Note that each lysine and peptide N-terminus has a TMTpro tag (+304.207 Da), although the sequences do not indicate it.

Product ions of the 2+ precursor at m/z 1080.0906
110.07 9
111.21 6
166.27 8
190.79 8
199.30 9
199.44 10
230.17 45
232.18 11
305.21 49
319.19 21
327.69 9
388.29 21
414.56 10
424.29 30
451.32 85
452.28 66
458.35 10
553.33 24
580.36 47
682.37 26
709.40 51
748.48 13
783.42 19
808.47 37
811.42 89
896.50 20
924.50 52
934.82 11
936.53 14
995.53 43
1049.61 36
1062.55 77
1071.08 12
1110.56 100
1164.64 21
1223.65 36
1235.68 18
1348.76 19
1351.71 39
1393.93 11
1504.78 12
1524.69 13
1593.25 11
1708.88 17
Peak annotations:
451.32: y1 +K
580.36: y2 +E
709.40: y3 +E
808.47: y4 +V
936.53: y5 +Q
1049.61: y6 +L
1164.64: y7 +D
1235.68: y8 +A
1348.76: y9 +L
452.28: b1 +F
553.33: b2 +T
682.37: b3 +E
811.42: b4 +E
924.50: b5 +L
995.53: b6 +A
1110.56: b7 +D
1223.65: b8 +L
1351.71: b9 +Q
424.29: a1
783.42: a4
896.50: a5
1071.08: precursor-H2O++
305.21: whole tag
Best hit: FTEELADLQVEEK 0.99
Cleavages seen: 12 of 12
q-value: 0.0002
Protein match: Obscurin (Obscn, A2AAJ9)

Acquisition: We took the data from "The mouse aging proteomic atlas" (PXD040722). The analysed material came from Mus musculus. Tissue pulverised in liquid nitrogen; whole-tissue lysate in Laemmli buffer or low-soluble fraction after SDS/water washes; S-Trap trypsin digestion, TMT16plex labelling, high-pH RP fractionation; nano-LC C18 on Orbitrap Fusion Lumos, positive DDA. Recorded for this sample: strain: C57BL/6J; genotype: wild type; mixed in run: ages 6, 15, 24 and 30 months. The digesting enzyme was trypsin. Instrument of acquisition: Orbitrap Fusion Lumos.